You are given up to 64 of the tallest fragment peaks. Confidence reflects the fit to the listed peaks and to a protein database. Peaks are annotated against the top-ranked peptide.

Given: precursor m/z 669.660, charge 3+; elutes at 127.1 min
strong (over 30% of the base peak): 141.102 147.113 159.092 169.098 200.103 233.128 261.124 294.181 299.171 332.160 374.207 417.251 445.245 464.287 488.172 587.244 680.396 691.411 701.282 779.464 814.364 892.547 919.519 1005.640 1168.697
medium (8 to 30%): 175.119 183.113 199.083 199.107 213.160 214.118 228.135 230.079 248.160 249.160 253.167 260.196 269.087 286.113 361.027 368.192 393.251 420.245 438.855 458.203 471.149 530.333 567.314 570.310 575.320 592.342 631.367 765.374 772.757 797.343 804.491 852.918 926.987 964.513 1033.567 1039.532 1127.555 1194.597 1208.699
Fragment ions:
| m/z | ion |
|---|---|
| 147.113 | y1 |
| 294.181 | y2 |
| 393.251 | y3 |
| 464.287 | y4 |
| 592.342 | y5 |
| 691.411 | y6 |
| 804.491 | y7 |
| 919.519 | y8 |
| 1033.567 | y9 |
| 286.113 | b2 |
| 488.172 | b4 |
| 587.244 | b5 |
| 701.282 | b6 |
| 814.364 | b7 |
| 575.320 | y5-NH3 |
| 852.918 | y15-NH3++ |
| 269.087 | b2-NH3 |
| 471.149 | b4-NH3 |
| 797.343 | b7-NH3 |
| 299.171 | internal-VQA |
Proposed peptides:
#1 [+57.0215]-NNSDVNLC[+57.0215]NDLVQAVFK (fair, 70%)

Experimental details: The sample material stems from Nematostella vectensis. Digestion enzyme: trypsin. The spectra come from Q Exactive, and fragmentation was by HCD.